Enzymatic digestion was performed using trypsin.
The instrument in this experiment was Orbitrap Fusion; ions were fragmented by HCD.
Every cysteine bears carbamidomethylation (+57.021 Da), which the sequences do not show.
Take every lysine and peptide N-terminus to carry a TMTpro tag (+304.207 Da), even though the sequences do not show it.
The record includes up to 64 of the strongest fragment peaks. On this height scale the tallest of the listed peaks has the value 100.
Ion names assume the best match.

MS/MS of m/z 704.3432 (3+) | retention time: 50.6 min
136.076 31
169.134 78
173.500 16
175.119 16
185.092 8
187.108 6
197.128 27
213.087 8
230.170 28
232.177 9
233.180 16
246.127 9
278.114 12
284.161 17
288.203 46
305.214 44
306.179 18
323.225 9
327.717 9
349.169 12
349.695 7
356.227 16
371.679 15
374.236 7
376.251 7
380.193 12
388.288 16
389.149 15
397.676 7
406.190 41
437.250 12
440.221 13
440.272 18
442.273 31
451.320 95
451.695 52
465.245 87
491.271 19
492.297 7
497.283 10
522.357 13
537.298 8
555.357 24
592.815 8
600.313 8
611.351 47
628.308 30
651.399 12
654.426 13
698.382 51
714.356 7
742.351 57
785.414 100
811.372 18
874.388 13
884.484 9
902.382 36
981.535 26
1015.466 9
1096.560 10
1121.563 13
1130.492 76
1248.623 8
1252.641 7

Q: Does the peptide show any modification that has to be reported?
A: No, there is none to report.

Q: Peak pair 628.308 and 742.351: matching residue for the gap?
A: The gap is 114.043, which matches asparagine (N), residue mass 114.043.

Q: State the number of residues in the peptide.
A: Residues: 12.

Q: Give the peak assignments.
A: 451.320 is y1, 611.351 is y2, 306.179 is y2++, 698.382 is y3, 349.695 is y3++, 785.414 is y4, 884.484 is y5, 981.535 is y6, 491.271 is y6++, 1096.560 is y7, 465.245 is b1, 628.308 is b2, 742.351 is b3, 902.382 is b4, 1015.466 is b5, 1130.492 is b6, 437.250 is a1, 600.313 is a2, 714.356 is a3, 874.388 is a4, 169.134 is int. PV-CO, 185.092 is int. DP-CO, 187.108 is int. VS, 197.128 is int. PV, 213.087 is int. DP, 278.114 is int. YN, 284.161 is int. PVS, 389.149 is int. CLD, 136.076 is immonium Y, 305.214 is tag ion

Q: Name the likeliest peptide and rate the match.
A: CYNCLDPVSSCK
Confidence in the match: 0.99

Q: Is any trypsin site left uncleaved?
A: None were missed.